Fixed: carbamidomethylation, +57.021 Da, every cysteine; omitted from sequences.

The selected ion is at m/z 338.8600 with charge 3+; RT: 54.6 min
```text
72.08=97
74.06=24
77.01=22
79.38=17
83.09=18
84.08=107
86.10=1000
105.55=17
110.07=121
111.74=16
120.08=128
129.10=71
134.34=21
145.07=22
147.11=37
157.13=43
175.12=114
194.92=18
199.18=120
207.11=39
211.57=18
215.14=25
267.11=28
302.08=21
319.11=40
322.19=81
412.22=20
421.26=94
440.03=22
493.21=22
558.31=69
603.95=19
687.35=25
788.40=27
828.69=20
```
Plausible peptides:
1) LLTEHVFR	90%
Modified residues: none; Chemical formula: C47H75N13O12; Monoisotopic mass: 1013.5658 Da; Share of listed intensity explained: 74%; Cleavages seen: 6 of 7; Organism: Homo sapiens; Measured neutral mass: 1013.558 Da
Labelled peaks:
72.08 → immonium V
74.06 → immonium T
86.10 → immonium L/I
110.07 → immonium H
120.08 → immonium F
175.12 → y1
199.18 → a2
215.14 → internal LT
322.19 → y2
421.26 → y3
558.31 → y4
687.35 → y5
788.40 → y6

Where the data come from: Sample source (organism): Homo sapiens. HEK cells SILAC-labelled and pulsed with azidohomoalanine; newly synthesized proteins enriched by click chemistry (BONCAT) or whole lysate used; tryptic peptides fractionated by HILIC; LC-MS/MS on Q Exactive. Conditions of this sample: material: cultured cells; fraction: HILIC fraction 10. Digestion of the proteins employed trypsin. Dissociation method: HCD.